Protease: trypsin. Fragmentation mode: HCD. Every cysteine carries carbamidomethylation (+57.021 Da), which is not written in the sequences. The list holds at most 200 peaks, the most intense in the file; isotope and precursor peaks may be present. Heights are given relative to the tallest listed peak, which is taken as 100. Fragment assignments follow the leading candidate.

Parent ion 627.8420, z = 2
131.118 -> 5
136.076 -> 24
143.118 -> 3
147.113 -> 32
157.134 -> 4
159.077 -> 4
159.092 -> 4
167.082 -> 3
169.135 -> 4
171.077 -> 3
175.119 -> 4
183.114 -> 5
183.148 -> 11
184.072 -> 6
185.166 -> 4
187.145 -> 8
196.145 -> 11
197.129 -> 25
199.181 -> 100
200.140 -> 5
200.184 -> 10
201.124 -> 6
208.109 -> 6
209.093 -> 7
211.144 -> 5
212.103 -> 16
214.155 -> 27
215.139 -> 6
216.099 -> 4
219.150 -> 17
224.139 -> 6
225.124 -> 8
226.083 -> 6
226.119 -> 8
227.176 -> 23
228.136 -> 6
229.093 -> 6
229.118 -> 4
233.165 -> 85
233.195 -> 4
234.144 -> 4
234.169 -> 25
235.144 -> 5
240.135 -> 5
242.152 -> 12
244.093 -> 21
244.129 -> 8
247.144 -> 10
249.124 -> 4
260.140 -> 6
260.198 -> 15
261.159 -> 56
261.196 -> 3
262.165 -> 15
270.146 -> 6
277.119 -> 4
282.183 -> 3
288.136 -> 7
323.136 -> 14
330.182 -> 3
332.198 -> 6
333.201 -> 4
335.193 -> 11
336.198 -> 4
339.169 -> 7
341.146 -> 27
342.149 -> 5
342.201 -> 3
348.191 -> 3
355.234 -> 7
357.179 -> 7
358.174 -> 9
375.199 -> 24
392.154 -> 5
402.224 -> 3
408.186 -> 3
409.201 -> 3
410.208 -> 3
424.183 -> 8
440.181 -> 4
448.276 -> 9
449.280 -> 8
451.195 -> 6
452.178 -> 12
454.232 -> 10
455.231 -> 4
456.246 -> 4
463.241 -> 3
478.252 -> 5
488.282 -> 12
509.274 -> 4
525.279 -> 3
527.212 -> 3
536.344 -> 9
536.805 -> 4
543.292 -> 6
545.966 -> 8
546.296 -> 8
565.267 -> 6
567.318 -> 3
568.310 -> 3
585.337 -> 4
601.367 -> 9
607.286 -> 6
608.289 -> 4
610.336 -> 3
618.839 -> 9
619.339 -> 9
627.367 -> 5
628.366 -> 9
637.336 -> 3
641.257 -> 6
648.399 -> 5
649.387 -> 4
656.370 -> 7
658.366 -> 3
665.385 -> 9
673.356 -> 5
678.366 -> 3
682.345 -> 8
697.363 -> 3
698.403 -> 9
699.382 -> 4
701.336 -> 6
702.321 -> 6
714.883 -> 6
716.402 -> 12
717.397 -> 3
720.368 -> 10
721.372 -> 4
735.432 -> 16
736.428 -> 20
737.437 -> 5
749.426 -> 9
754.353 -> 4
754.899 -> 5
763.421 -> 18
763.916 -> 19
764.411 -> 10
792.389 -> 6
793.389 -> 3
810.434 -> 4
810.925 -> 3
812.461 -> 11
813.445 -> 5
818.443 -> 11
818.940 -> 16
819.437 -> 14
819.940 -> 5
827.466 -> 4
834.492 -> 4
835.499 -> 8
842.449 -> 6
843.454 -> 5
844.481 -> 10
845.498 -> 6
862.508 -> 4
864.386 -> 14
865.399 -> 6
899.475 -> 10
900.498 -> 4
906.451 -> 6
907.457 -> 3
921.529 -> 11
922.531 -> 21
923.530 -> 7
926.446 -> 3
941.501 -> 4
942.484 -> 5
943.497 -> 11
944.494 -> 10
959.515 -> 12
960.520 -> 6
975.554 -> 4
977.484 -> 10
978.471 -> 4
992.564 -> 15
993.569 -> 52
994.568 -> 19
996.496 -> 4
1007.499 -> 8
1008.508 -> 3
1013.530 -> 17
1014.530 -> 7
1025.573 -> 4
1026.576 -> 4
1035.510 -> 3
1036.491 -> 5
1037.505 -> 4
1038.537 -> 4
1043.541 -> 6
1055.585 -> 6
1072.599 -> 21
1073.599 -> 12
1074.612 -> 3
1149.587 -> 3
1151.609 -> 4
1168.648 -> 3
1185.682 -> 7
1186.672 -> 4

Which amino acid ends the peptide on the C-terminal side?
Residue: lysine (K).

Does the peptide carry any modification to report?
None.

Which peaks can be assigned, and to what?
136.076 imm Y, 147.113 y1, 214.155 a2, 224.139 b2-H2O, 225.124 b2-NH3, 242.152 b2, 260.198 y2, 339.169 b3-NH3, 536.344 y4, 618.839 precursor-H2O^2+, 619.339 precursor-H2O^2+ iso1, 665.385 y5, 701.336 b6-H2O, 702.321 b6-NH3, 812.461 y6, 864.386 b7-H2O, 899.475 y7, 977.484 b8-H2O, 978.471 b8-NH3, 996.496 y8-NH3, 1013.530 y8, 1014.530 y8 iso1

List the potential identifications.
* QINSFEYIIK: 0.99
Another precursor seems to contribute: FLASVSTVLTSK, charge 2, m/z 626.86; its peaks: 234.144 y2, 261.159 b2, 332.198 b3, 335.193 y3, 448.276 y4, 834.492 y8, 921.529 y9, 992.564 y10